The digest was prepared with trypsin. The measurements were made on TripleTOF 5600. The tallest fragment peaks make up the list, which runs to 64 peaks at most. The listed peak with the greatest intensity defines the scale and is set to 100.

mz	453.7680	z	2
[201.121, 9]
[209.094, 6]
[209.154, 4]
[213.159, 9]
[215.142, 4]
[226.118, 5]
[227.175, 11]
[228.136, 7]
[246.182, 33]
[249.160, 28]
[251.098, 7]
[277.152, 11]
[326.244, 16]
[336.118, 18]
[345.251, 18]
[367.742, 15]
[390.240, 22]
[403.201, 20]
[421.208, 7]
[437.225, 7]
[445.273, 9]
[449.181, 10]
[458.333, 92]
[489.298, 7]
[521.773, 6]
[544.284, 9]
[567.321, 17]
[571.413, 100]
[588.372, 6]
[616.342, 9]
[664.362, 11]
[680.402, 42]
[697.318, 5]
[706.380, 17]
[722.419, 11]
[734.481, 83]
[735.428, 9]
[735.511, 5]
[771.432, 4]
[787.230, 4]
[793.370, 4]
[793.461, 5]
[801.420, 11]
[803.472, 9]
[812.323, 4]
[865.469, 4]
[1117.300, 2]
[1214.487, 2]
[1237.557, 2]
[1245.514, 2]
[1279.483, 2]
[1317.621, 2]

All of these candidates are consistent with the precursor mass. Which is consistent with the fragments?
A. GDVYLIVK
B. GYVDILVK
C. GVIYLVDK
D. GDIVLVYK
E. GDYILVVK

E, GDYILVVK.

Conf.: 0.99
Ion assignments:
* 246.182 = y2
* 345.251 = y3
* 458.333 = y4
* 571.413 = y5
* 734.481 = y6
* 367.742 = y6^2
* 336.118 = b3
* 544.284 = b5-H2O
* 213.159 = internal LV
* 227.175 = internal IL
* 249.160 = internal YI-CO
* 277.152 = internal YI
* 326.244 = internal ILV
* 390.240 = internal YIL